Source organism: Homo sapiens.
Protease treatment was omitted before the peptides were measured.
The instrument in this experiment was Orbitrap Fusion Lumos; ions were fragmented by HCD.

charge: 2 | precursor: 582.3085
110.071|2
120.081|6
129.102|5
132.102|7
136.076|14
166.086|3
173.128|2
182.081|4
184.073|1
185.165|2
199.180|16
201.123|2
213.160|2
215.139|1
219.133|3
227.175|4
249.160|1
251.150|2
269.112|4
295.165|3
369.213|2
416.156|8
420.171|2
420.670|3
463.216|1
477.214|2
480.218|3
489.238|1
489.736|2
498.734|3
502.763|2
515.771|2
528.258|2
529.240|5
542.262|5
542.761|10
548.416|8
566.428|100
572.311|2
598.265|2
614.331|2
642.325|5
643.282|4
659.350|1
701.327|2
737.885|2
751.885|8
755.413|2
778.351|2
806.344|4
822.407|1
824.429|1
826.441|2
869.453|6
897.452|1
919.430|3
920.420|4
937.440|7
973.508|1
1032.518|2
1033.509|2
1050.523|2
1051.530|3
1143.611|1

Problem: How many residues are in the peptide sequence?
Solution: Peptide length = 9 residues.

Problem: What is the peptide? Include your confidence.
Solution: {"LLDYHLNYL": 0.99}

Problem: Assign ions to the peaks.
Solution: imm. H (110.071), y1 (132.102), imm. Y (136.076), a2 (199.180), b2 (227.175), y2 (295.165), int(DYH) (416.156), int(YHLN) (528.258), int(LDYH) (529.240), a5 (614.331), b5 (642.325), y5 (659.350), b6 (755.413), y6 (822.407), b7 (869.453), y7-H2O (919.430), y7-NH3 (920.420), y7 (937.440), b8 (1032.518), y8-NH3 (1033.509), y8 (1050.523), y8 13C (1051.530)

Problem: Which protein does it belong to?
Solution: Fragile X messenger ribonucleoprotein 1 (FMR1, Q06787), residues 416 to 424.